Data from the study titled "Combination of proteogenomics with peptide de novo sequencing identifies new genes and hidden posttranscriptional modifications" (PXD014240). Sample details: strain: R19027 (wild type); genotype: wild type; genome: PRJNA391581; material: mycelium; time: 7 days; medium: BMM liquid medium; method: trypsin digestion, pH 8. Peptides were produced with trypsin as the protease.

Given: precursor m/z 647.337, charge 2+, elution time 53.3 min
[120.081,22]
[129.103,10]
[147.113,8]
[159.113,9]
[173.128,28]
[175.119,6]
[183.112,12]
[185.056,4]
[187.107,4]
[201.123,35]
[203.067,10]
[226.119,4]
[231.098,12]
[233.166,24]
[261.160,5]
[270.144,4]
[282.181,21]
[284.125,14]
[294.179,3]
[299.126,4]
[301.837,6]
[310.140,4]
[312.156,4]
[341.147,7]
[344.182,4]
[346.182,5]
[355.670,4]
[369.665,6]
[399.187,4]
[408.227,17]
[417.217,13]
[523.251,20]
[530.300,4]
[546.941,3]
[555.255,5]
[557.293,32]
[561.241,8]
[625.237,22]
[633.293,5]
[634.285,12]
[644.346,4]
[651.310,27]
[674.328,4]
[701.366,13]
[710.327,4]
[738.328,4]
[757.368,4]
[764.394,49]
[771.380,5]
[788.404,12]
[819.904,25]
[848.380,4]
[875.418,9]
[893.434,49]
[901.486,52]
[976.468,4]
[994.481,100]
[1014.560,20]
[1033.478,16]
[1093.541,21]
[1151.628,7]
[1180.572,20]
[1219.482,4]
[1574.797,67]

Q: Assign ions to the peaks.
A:
- y1, 147.11
- y2, 294.18
- y3, 408.23
- y4, 523.25
- y5, 651.31
- y6, 764.39
- y7, 893.43
- y8, 994.48
- y9, 1093.54
- y10, 1180.57
- b2, 201.12
- y1-H2O, 129.10
- y5-H2O, 633.29
- y5-NH3, 634.29
- y7-H2O, 875.42
- y8-H2O, 976.47
- b2-H2O, 183.11
- b3-H2O, 282.18
- a2, 173.13
- internal SV-CO, 159.11
- internal SV, 187.11
- internal TE, 231.10
- internal TEL, 344.18
- F immonium, 120.08

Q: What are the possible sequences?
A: LSVTELQDNFK
Chance of being right: 0.99

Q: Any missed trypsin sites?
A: No missed cleavages.

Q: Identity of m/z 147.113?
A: At m/z 147.113: y1, corresponding to the last residue (K), charge 1+.

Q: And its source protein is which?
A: alpha-glucosidase (SMACR_05780, A0A8S8ZEP9), residues 1171 to 1181.